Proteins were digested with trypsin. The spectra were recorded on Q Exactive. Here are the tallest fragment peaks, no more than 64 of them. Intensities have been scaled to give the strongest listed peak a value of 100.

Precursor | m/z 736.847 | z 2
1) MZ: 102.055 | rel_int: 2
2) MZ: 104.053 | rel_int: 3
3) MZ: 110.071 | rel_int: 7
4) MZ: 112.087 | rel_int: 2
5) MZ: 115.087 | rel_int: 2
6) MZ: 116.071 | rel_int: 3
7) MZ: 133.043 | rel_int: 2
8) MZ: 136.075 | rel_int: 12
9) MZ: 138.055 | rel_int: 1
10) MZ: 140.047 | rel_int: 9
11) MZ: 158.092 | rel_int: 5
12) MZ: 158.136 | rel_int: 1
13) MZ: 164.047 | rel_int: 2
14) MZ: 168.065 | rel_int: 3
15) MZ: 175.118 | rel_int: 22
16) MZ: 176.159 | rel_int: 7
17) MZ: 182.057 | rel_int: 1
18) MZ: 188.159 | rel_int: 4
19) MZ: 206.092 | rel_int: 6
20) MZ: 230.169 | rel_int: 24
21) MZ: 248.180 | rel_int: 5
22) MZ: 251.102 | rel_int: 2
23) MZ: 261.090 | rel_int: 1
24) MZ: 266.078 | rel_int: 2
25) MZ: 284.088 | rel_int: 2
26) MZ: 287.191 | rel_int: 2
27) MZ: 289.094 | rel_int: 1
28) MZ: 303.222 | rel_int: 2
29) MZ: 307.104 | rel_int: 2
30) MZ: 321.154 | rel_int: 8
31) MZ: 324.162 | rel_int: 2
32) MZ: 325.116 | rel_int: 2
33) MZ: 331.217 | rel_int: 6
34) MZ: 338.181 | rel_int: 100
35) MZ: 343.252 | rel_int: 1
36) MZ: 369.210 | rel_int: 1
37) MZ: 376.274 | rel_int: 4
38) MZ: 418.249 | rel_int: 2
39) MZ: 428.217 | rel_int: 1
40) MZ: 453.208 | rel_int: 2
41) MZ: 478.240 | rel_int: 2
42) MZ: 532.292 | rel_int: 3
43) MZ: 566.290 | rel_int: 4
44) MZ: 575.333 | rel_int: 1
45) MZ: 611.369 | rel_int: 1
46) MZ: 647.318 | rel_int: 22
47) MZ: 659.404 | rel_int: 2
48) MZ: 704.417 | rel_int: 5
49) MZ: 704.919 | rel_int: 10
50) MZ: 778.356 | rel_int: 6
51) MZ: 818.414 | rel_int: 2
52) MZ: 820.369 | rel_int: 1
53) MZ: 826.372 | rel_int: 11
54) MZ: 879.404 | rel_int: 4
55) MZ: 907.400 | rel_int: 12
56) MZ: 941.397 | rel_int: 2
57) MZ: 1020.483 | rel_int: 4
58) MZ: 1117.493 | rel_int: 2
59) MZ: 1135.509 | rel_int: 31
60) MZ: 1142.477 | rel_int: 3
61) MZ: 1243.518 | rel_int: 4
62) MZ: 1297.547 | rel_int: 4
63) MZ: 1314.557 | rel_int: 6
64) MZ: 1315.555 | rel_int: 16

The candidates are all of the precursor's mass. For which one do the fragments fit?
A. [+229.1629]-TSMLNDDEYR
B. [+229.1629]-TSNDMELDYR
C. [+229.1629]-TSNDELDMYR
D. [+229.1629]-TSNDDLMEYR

Final answer: B, [+229.1629]-TSNDMELDYR. b and y ions with a match: 6 for A, 15 for B, 10 for C and 10 for D.

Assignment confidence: 99%
Fragment annotation: 102.055 imm E | 104.053 imm M | 112.087 imm R-NH3 | 136.075 imm Y | 158.092 y1-NH3 | 175.118 y1 | 230.169 intact tag | 261.090 ME internal | 303.222 a1 | 321.154 y2-NH3 | 331.217 b1 | 338.181 y2 | 418.249 b2 | 453.208 y3 | 532.292 b3 | 566.290 y4 | 647.318 b4 | 778.356 b5 | 826.372 y6 | 879.404 a6 | 907.400 b6 | 941.397 y7 | 1020.483 b7 | 1117.493 b8-H2O | 1135.509 b8 | 1142.477 y9